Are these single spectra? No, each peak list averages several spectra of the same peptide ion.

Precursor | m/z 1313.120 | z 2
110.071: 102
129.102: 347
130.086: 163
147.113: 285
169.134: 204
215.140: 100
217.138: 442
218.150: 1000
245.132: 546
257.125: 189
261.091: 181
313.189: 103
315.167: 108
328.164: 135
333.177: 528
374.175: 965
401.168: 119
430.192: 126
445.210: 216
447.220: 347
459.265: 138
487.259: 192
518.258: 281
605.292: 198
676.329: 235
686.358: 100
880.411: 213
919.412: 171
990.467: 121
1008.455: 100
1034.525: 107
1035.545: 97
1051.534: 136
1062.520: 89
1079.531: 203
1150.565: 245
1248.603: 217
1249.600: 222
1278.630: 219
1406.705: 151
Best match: LMEIAQQQHAQQQTAGADASANN(+0.98)AK (0.98)
Elemental formula: C106H173N35O41S | Matched intensity: 82% | Bond coverage: 15 of 24 | Species: Escherichia coli
Identified fragments: {"y1": 147.11, "y2": 218.15, "y3": 333.18, "y4": 447.22, "y5": 518.26, "y6": 605.29, "y7": 676.33, "y10": 919.41, "b2": 245.13, "b3": 374.18, "b4": 487.26, "b6": 686.36, "b9": 1079.53, "b10": 1150.57, "b11": 1278.63, "y1-H2O": 129.10, "y1-NH3": 130.09, "y3-H2O": 315.17, "y4-NH3": 430.19, "a2": 217.14, "a4": 459.27, "a9": 1051.53, "QQ internal": 257.13, "ME internal": 261.09, "IAQ internal": 313.19, "AQQ internal": 328.16, "MEIA internal": 445.21, "Imm-H": 110.07}

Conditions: This one is from Escherichia coli. For these spectra the fragmentation method was HCD.